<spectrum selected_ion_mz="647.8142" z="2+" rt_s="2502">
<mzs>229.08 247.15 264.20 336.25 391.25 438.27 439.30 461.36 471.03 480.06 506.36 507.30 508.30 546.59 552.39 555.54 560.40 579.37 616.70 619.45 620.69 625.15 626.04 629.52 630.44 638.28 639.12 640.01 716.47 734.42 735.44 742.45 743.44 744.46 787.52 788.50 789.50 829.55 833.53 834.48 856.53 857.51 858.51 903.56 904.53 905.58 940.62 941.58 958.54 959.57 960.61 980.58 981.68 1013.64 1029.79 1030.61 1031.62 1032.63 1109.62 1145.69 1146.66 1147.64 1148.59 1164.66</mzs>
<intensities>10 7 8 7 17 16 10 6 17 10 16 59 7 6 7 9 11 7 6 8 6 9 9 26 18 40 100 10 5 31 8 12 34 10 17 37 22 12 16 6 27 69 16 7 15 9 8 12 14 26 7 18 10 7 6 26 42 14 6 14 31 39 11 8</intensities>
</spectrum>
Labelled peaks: y5 619.45 | y6 +D 734.42 | y7 +V 833.53 | y8 +F 980.58 | y9 +E 1109.62 | y9++ 555.54 | b4 461.36 | b5 +V 560.40 | b10 1147.64 | y6-H2O 716.47 | y9-H2O++ 546.59 | precursor-H2O++ 638.28 | y6 13C 735.44 | y7 13C 834.48 | y8 13C 981.68 | b10 13C 1148.59
Hits:
1) ALEFVDNQTEK via the M+1 peak (confidence 55%)
2) anything else (confidence 45%)
Observed mass: 1293.614 Da (M+1 peak)

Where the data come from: The specimen is from Clostridioides difficile 630. Conditions of this sample: strain: 630Δerm; material: cells; extract: cytosolic protein fraction; medium: brain heart infusion (BHI) complex medium; time: late exponential phase; internal standard: 15N-labelled cells grown on 15N-CDCM. Protein digestion was performed with trypsin. MS instrument: LTQ Orbitrap Velos | fragmentation: CID. Fragments were measured at unit resolution, so match them within 0.5 m/z.